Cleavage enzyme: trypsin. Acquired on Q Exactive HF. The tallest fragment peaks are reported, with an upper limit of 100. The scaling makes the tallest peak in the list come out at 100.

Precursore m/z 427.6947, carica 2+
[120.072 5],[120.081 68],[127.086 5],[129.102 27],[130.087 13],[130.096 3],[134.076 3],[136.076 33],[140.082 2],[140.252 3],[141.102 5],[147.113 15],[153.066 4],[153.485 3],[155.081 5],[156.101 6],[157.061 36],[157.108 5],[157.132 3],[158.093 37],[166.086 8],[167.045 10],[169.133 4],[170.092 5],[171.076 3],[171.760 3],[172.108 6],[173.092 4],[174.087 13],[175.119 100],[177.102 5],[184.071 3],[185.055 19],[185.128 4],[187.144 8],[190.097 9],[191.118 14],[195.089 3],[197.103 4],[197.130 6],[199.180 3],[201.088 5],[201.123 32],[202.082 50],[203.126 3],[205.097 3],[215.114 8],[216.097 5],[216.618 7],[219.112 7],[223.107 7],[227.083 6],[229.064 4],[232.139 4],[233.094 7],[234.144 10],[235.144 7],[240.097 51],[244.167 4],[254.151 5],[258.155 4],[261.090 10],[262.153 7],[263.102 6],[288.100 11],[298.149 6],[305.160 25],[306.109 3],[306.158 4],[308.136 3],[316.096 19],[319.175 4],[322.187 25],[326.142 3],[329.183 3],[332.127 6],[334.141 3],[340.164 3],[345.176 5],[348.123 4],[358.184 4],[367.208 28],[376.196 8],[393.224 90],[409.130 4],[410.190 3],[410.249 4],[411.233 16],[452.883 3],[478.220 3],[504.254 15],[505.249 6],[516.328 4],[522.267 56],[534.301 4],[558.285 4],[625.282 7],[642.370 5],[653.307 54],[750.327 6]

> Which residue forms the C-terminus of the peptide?
Arginine (R)

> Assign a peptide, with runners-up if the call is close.
SNMEAFR
Est. probability: 98%
Lower-ranked matches: none

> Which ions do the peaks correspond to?
120.08 Imm-F, 157.11 y1-18, 158.09 y1-17, 173.09 int EA-28, 174.09 a2, 175.12 y1, 184.07 b2-18, 185.06 b2-17, 191.12 int AF-28, 201.09 int EA, 202.08 b2, 219.11 int AF, 233.09 int ME-28, 261.09 int ME, 305.16 y2-17, 316.10 b3-17, 322.19 y2, 332.13 int MEA, 376.20 y3-17, 393.22 y3, 504.25 y4-18, 522.27 y4, 653.31 y5, 750.33 y6-17

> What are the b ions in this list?
b2.

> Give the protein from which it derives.
Mitochondrial phosphate carrier protein (KXV57_002609, A0A9P8NLC4), residues 121 to 127.

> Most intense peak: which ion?
m/z 175.119 is identified as y1, representing the last residue (R), charge 1+.